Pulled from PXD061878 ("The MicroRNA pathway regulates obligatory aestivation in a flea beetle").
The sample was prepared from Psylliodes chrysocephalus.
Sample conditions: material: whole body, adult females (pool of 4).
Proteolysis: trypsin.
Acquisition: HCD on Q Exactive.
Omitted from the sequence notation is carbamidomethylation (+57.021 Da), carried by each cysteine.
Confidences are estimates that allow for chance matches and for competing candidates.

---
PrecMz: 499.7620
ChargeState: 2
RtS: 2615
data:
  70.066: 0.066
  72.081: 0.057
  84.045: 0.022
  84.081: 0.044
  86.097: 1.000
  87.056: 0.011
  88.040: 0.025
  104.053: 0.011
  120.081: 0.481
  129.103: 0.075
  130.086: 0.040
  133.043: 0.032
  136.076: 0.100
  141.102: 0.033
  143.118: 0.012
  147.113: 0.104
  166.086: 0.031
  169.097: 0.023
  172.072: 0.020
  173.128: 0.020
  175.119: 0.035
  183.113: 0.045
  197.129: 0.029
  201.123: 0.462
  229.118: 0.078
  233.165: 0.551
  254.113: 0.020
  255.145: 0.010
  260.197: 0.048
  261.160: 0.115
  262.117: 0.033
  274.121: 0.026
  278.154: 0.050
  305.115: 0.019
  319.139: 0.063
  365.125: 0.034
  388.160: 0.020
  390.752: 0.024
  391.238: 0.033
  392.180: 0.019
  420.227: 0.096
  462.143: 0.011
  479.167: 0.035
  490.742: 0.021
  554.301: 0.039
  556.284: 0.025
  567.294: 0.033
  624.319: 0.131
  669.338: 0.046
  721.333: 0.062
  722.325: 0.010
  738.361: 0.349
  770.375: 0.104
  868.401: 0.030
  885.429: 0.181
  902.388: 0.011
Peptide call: IFNGFCLK
Match probability: 99%
Mass error: +3.9 ppm | Cleavages seen: 7 of 7 | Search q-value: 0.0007 | Organism: Psylliodes chrysocephalus | Order taken from the database: none
What each peak is: 86.097: L/I immonium; 233.165: a2+; 120.081: F immonium; 738.361: y6+; 885.429: y7+; 624.319: y5+; 261.160: b2+; 147.113: y1+; 420.227: y3+; 129.103: y1-H2O+; 319.139: int. FNG; 721.333: y6-NH3+; 260.197: y2+; 84.081: K-NH3 immonium; 130.086: y1-NH3+; 479.167: int. NGFC; 365.125: int. GFC; 262.117: int. FN; 567.294: y4+; 133.043: C(cam) immonium; 868.401: y7-NH3+; 274.121: int. CL; 172.072: int. NG; 87.056: N immonium